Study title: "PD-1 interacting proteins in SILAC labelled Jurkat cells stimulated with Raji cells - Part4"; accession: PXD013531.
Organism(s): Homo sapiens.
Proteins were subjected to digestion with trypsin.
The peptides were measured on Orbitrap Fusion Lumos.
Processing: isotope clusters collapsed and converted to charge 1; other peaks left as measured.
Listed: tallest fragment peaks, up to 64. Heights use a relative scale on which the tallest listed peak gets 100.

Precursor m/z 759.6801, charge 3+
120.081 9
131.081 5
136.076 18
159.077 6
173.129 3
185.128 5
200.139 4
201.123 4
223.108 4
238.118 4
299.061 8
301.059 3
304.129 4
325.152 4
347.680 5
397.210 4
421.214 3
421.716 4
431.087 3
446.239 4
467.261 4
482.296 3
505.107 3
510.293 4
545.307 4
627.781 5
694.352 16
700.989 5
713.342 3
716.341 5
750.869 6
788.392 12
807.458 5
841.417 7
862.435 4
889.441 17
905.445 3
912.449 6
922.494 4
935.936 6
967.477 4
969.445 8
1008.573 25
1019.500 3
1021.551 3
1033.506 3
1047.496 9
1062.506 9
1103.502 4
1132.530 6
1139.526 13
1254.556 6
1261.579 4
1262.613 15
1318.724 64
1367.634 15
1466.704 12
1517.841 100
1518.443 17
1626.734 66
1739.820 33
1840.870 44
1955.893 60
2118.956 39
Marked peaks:
- a2, 131.081
- Imm-Y, 136.076
- b2, 159.077
- y1, 185.128
- b3-18, 304.129
- y11(2+), 627.781
- y6, 716.341
- y8, 967.477
- y17-18(2+), 969.445
- y19(2+), 1103.502
- y10, 1139.526
- y11, 1254.556
- y12, 1367.634
- y13, 1466.704
- y14, 1626.734
- y15, 1739.820
- y16, 1840.870
- y17, 1955.893
- y18, 2118.956
Shortlist:
1. ASYDTLC(cam)VLDGDK(+8)DSVNC(cam)AR(+10) - firm
Modifications: carbamidomethylation on C7, a heavy SILAC label on K13, carbamidomethylation on C18 and a heavy SILAC label on R20 | Theoretical neutral mass: 2276.0168 Da | Precursor error: +0.7 ppm | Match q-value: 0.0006 | Organism: Homo sapiens | Neutral mass: 2276.018 Da